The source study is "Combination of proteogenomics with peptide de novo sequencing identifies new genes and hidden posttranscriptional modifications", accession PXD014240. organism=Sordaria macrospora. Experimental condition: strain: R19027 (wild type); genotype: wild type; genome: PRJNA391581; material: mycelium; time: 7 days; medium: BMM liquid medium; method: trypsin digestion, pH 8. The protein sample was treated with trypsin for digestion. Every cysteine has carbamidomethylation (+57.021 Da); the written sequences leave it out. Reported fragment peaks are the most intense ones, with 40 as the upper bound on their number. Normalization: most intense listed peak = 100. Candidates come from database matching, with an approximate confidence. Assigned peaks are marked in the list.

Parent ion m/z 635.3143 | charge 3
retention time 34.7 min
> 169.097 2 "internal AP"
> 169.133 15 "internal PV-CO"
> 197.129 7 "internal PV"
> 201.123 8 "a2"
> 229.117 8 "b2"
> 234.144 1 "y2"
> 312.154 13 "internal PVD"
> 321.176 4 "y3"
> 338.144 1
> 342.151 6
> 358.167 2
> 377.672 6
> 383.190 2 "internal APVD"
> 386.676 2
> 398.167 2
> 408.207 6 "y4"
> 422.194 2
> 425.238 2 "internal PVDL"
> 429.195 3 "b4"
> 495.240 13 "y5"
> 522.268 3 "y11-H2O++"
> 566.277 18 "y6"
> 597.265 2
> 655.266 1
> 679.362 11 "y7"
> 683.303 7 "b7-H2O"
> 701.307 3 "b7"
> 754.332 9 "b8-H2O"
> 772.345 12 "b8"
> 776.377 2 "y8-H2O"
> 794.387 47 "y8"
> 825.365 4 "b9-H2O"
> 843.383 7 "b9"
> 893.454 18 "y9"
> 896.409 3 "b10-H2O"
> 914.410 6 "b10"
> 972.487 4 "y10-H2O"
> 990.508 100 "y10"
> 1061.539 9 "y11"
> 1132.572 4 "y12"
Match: VEEAQGSAAAPVDLASSSSK
Estimated confidence: almost certain
Alternatives: none close
Mods: none | Precursor error: +2.1 ppm | Share of listed intensity explained: 94% | Cleavages seen: 14 of 19 | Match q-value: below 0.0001 | Order taken from the database: V1-E2, E3-A4, Q5-S7, S19-K20